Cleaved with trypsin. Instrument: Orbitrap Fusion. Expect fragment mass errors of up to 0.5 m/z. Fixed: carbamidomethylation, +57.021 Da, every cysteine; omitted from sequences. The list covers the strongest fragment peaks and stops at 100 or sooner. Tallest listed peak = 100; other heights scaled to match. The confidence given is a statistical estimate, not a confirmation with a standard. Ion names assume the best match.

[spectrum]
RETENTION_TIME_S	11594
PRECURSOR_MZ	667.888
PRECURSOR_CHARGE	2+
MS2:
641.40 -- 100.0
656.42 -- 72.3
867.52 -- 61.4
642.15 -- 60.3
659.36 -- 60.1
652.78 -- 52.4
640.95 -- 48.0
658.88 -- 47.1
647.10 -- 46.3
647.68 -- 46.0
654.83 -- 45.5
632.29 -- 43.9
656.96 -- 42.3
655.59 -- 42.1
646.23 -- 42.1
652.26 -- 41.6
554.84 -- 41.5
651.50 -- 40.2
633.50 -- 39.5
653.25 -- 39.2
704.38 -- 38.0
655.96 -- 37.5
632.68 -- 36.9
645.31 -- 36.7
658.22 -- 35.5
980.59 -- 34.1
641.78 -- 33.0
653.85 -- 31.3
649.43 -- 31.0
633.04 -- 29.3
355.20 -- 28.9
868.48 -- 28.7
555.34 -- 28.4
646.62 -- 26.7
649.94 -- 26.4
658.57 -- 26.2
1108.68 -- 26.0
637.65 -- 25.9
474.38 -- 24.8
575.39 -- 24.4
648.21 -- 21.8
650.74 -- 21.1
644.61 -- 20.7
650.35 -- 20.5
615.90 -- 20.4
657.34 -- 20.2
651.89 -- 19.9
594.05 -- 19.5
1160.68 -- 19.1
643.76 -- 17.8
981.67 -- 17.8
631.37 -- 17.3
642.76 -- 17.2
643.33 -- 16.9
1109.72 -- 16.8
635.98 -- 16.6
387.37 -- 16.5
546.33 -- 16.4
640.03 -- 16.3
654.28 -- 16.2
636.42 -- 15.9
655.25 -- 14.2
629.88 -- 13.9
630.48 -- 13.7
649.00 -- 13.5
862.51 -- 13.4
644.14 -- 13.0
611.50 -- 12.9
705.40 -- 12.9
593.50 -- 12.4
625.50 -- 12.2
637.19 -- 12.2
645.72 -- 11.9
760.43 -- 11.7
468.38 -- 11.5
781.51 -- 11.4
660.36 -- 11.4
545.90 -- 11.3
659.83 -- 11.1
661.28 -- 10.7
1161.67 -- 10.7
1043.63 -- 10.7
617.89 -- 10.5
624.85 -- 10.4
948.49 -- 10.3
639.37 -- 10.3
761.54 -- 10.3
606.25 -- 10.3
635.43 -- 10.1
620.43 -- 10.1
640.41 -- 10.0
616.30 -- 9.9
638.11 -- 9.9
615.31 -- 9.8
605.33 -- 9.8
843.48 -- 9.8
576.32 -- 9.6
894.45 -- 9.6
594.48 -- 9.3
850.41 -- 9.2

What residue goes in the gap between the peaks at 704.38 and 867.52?
Gap: 163.14 | Match: tyrosine (Y) | Residue mass: 163.06

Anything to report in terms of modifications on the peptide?
Nope.

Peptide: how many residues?
It contains 11 residues.

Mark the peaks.
867.52: y7, 658.88: precursor-H2O++, 554.84: y9++, 704.38: y6, 980.59: y8, 355.20: b3, 868.48: y7 M+1, 1108.68: y9, 474.38: y4, 575.39: y5, 1160.68: b10, 981.67: y8 M+1, 631.37: b5, 1109.72: y9 M+1, 387.37: y3, 611.50: y10++, 705.40: y6 M+1, 760.43: b6, 468.38: b4, 1161.67: b10 M+1, 1043.63: b9-H2O, 948.49: b8, 843.48: b7-H2O, 576.32: y5 M+1

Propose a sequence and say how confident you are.
  IIQLYETSIVR (confidence 99%)

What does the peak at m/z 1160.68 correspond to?
For m/z 1160.68, the assignment is b10: the first 10 residues (IIQLYETSIV), charge 1+.

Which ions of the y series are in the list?
y3, y4, y5, y6, y7, y8, y9 and y10.

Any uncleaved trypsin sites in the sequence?
The peptide contains none.

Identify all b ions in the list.
b3, b4, b5, b6, b8 and b10.